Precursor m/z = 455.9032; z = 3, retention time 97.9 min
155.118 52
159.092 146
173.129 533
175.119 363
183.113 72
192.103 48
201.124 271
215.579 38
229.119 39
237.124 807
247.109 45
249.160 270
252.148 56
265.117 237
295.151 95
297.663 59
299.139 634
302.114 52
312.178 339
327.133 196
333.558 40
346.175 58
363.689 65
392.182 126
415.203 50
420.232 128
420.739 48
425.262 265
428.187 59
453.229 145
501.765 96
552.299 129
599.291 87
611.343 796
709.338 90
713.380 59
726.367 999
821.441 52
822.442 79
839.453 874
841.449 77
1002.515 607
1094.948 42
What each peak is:
159.092  imm(W)
173.129  a2+
175.119  y1+
183.113  b2-H2O+
201.124  b2+
229.119  int(LD)
237.124  int(TY-CO)
247.109  int(TY-H2O)
265.117  int(TY)
295.151  y2-NH3+
297.663  y4-NH3++
299.139  int(YY-CO)
302.114  int(DW)
312.178  y2+
327.133  int(YY)
346.175  b3-H2O+
363.689  y5++
392.182  int(YLD)
420.232  y6++
425.262  y3+
501.765  y7++
611.343  y4+
709.338  y5-NH3+
726.367  y5+
821.441  y6-H2O+
839.453  y6+
1002.515  y7+
Peptide call: VTYYLDWIHR
How sure: 99%
Modifications: none
Elemental formula: C66H92N16O16
Calculated monoisotopic mass: 1364.6877 Da
Precursor mass error: +0.0 ppm
Bonds covered: 8 of 9
Precursor neutral mass: 1364.688 Da
Stretches of unproven order: V1-T2

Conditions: Sample source (organism): Mus musculus. Protease for the digest: trypsin. Peptides were fragmented with HCD and the spectra were recorded on Orbitrap Exploris 480.